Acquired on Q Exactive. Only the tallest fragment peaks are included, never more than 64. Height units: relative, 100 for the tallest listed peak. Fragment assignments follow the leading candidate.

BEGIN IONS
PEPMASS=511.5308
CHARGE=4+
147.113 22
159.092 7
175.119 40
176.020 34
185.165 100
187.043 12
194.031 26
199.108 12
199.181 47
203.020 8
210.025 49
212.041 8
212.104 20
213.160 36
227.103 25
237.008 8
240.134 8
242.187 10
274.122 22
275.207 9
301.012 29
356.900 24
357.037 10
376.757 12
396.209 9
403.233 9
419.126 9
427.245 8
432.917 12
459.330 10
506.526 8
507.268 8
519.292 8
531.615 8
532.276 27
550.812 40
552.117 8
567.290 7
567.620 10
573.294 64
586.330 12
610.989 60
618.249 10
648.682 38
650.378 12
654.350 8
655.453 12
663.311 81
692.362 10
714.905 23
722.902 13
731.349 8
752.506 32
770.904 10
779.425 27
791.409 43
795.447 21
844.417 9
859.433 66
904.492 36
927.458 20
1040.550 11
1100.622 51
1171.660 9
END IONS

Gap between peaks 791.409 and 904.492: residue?
Taking the difference yields 113.083, in agreement with leucine or isoleucine (L/I), residue mass 113.084.

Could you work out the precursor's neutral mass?
The expression (m/z − 1.00728) × 4 evaluates to 2042.094 Da.

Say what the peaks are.
y1 +R at 175.119 | y3 +LD at 403.233 | y4 +E at 532.276 | y5 +M at 663.311 | y6 +K at 791.409 | y6^2 at 396.209 | y7 +L at 904.492 | y9 +PV at 1100.622 | y9^2 at 550.812 | y10 +A at 1171.660 | y10^2 at 586.330 | y11^2 +K at 650.378 | y12^2 +E at 714.905 | y13^2 +E at 779.425 | y14^2 +C(cam) at 859.433 | y14^3 at 573.294 | y15^3 +I at 610.989 | y16^3 +L at 648.682 | b2 +VL at 213.160 | b9 at 1040.550 | y13-17^2 at 770.904 | a2 at 185.165 | parent-17^4 at 507.268 | int(LK) at 242.187 | int(IC(cam)) at 274.122 | int(C(cam)EE) at 419.126

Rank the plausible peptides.
VLIC(cam)EEKAPVLKMELDR 99%

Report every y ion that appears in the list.
y1, y3, y4, y5, y6, y7, y9, y10, y11, y12, y13, y14, y15 and y16.

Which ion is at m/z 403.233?
Peak m/z 403.233 -> y3: the last 3 residues (LDR), charge 1+.

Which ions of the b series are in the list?
b2 and b9.